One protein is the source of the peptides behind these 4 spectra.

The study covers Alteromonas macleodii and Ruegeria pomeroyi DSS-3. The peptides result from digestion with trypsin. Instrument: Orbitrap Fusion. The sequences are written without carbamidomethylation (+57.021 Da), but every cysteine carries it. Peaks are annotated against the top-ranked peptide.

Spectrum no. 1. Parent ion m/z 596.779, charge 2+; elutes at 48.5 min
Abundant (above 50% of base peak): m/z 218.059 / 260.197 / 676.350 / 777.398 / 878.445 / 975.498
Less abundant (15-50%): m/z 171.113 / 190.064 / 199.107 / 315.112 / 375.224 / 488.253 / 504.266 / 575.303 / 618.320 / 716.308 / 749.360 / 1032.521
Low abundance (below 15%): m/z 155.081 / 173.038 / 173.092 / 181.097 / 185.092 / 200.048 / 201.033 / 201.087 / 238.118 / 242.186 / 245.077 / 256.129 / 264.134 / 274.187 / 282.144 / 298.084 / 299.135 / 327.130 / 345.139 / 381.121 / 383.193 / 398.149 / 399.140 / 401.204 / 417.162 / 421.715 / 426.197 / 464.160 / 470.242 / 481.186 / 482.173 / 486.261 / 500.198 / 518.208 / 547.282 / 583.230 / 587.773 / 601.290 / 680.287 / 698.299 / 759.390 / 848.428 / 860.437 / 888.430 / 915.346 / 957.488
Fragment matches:
y2	260.197
y3	375.224
y4	504.266
y5	575.303
y6	676.350
y7	777.398
y8	878.445
y9	975.498
y9++	488.253
y10	1032.521
b2	218.059
b3	315.112
y2-H2O	242.186
y7-H2O	759.390
y8-H2O	860.437
y9-H2O	957.488
b2-H2O	200.048
b4-H2O	398.149
b9-H2O	915.346
a2	190.064
precursor-H2O++	587.773
internal-GP	155.081
internal-PT-CO	171.113
internal-TA	173.092
internal-PT-H2O	181.097
internal-PT	199.107
internal-AE	201.087
internal-GPT-H2O	238.118
internal-ED	245.077
internal-GPT	256.129
internal-PTTT	401.204
internal-TAED	417.162
Peptide candidates:
1. CGPTTTAEDLK | 0.99
Probable second peptide in the scan: ESGAVMASGEVR (2+, m/z 596.78): y2 274.187, b4 345.139, y5 547.282, y6 618.320, y7 749.360, y8 848.428

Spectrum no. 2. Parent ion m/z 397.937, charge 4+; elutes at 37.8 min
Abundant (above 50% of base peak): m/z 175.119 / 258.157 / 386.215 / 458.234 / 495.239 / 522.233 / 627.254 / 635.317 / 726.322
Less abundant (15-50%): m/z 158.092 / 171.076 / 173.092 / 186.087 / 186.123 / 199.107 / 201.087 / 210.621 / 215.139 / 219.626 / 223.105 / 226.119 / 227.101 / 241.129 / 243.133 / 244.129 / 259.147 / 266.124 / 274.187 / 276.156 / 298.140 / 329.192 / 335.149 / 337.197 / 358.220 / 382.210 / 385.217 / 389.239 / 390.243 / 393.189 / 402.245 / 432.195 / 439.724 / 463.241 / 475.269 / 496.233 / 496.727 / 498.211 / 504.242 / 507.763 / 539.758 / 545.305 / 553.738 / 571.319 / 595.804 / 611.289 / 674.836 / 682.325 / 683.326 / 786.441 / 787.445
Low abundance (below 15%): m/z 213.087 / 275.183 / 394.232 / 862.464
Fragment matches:
y1	175.119
y2	335.149
y3	498.211
y4	627.254
y5	726.322
y6++	432.195
y9++	553.738
b2	258.157
b3	386.215
y1-NH3	158.092
b2-NH3	241.129
a3	358.220
internal-GAH	266.124
Peptide candidates:
1. TRQPDGAHVEYCR | 0.99

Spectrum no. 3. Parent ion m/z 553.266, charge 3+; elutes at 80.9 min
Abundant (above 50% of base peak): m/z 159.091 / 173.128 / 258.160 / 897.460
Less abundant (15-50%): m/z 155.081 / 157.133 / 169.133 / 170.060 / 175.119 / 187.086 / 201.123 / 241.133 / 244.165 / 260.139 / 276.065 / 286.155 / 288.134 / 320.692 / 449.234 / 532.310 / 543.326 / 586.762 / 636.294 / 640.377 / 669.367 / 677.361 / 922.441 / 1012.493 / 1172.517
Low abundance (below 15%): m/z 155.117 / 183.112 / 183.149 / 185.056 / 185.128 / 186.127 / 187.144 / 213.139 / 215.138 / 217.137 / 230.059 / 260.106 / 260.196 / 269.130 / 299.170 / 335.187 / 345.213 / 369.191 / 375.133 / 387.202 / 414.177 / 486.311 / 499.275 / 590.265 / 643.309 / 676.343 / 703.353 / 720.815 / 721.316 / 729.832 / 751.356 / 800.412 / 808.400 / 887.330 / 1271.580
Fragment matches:
y2	260.196
y5	532.310
y6	669.367
y6++	335.187
y7	800.412
y8	897.460
y8++	449.234
y9	1012.493
y10	1172.517
y10++	586.762
y11	1271.580
y11++	636.294
b2	201.123
b3	387.202
b2-H2O	183.112
b3-H2O	369.191
a2	173.128
internal-TI-CO	187.144
internal-TI	215.138
internal-WV-CO	258.160
internal-VC	260.106
internal-TW-CO	260.139
internal-CD	276.065
internal-WV	286.155
internal-TW	288.134
internal-VCD	375.133
imm W	159.091
Peptide candidates:
1. VTWVCDPMHGNTIK | 0.99

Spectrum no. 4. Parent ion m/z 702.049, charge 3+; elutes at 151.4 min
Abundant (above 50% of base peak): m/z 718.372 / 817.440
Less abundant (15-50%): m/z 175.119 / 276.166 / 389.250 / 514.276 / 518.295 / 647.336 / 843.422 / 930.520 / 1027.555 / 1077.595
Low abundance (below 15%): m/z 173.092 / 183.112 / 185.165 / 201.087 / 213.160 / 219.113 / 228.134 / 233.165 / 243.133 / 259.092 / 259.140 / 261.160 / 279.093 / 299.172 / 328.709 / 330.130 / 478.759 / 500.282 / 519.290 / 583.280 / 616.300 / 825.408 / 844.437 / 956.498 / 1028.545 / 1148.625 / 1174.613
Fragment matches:
y1	175.119
y2	276.166
y3	389.250
y4	518.295
y5	647.336
y6	718.372
y7	817.440
y8	930.520
y9	1077.595
y10	1148.625
b2	228.134
b3	299.172
b8	843.422
b9	956.498
b11	1174.613
y2-NH3	259.140
y4-H2O	500.282
b6-H2O	583.280
b8-H2O	825.408
internal-AE-CO	173.092
internal-LV-CO	185.165
internal-AE	201.087
internal-LV	213.160
internal-AF	219.113
internal-FL-CO	233.165
internal-LE	243.133
internal-EE	259.092
internal-FL	261.160
internal-AEE	330.130
Peptide candidates:
1. LNASQSLELAFLVAEELTR | 0.99

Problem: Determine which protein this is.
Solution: Phospho-2-dehydro-3-deoxyheptonate aldolase (SPO1942, Q5LS28, Ruegeria pomeroyi).

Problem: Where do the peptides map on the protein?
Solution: TRQPDGAHVEYCR (277-289), CGPTTTAEDLK (299-309), VTWVCDPMHGNTIK (353-366), LNASQSLELAFLVAEELTR (436-454).

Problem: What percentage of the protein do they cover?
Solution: 57 out of 465 residues (12%).